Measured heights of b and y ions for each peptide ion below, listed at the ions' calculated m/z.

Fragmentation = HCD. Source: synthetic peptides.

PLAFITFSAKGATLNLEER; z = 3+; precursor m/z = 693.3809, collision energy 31
(175.119,10%) <y1> | (211.144,61%) <b2> | (282.181,45%) <b3> | (304.162,12%) <y2> | (429.250,21%) <b4> | (433.204,3%) <y3> | (542.334,7%) <b5> | (546.288,4%) <y4> |
(565.812,11%) <y10++> | (567.321,1%) <b11++> | (601.330,6%) <y11++> | (643.381,3%) <b6> | (644.846,11%) <y12++> | (660.331,13%) <y5> | (718.381,16%) <y13++> | (768.904,43%) <y14++> |
(773.415,9%) <y6> | (825.446,28%) <y15++> | (874.463,14%) <y7> | (877.482,5%) <b8> | (898.981,39%) <y16++> | (934.499,100%) <y17++> | (945.500,10%) <y8> | (991.041,29%) <y18++> |
(1002.521,52%) <y9> | (1130.616,12%) <y10> | (1201.654,7%) <y11> | (1288.686,7%) <y12> | (1435.754,4%) <y13> | (1536.802,4%) <y14>

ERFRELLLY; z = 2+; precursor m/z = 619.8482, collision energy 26
(182.081,16%) <y1> | (286.151,6%) <b2> | (295.164,22%) <b4++> | (295.165,22%) <y2> | (359.685,13%) <b5++> | (408.249,1%) <y3> | (416.227,6%) <b6++> | (433.219,1%) <b3> |
(472.769,20%) <b7++> | (529.311,65%) <b8++> | (555.327,100%) <y8++> | (589.320,4%) <b4> | (718.363,2%) <b5> | (806.477,2%) <y6> | (953.545,9%) <y7>

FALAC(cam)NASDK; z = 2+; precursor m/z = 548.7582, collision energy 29
(147.113,6%) <y1> | (219.113,79%) <b2> | (262.140,4%) <y2> | (332.197,18%) <b3> | (347.645,4%) <y6++> | (349.172,11%) <y3> | (383.163,1%) <y7++> | (403.234,2%) <b4> |
(420.209,8%) <y4> | (439.705,20%) <y8++> | (475.224,2%) <y9++> | (534.252,11%) <y5> | (694.282,55%) <y6> | (765.320,100%) <y7> | (878.404,91%) <y8> | (949.441,26%) <y9>

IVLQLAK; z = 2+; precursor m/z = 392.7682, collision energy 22
(147.113,4%) <y1> | (213.160,37%) <b2> | (218.150,1%) <y2> | (331.234,6%) <y3> | (336.226,1%) <y6++> | (459.293,12%) <y4> | (572.377,100%) <y5> | (671.445,31%) <y6>